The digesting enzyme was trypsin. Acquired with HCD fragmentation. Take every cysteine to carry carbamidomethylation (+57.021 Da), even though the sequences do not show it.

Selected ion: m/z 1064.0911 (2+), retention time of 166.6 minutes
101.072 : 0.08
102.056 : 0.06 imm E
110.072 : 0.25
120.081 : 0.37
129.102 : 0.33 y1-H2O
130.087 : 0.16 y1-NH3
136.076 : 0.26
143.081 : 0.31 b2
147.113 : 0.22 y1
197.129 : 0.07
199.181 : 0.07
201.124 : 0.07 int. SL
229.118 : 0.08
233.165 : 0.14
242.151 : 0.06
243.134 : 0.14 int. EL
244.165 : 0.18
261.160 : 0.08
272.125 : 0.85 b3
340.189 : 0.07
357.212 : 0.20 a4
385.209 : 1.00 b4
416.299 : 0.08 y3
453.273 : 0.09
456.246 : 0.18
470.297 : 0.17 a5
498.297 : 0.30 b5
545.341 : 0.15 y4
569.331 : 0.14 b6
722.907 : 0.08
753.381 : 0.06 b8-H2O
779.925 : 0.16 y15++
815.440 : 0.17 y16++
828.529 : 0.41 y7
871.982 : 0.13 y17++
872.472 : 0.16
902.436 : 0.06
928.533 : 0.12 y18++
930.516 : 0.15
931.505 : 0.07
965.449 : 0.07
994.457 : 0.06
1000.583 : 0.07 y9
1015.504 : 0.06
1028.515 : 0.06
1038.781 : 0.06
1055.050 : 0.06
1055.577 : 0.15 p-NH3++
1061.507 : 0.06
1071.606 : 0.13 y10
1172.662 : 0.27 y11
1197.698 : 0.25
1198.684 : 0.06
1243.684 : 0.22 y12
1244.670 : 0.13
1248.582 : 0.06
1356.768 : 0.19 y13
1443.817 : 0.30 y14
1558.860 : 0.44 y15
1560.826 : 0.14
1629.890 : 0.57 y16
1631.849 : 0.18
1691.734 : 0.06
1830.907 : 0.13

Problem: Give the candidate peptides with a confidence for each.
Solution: AAELIAN(+0.98)SLATAGDGLIELRK
Confidence: 0.99
Next best: none

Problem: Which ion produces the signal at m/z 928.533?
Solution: m/z 928.533: y18++, the last 18 residues (LIANSLATAGDGLIELRK), charge 2+.

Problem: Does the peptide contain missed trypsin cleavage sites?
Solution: Missed cleavage count: 1; located after R20.

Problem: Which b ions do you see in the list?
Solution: b2, b3, b4, b5 and b6.

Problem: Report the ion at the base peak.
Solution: Peak at m/z 385.209, assigned b4: the first 4 residues (AAEL), charge 1+.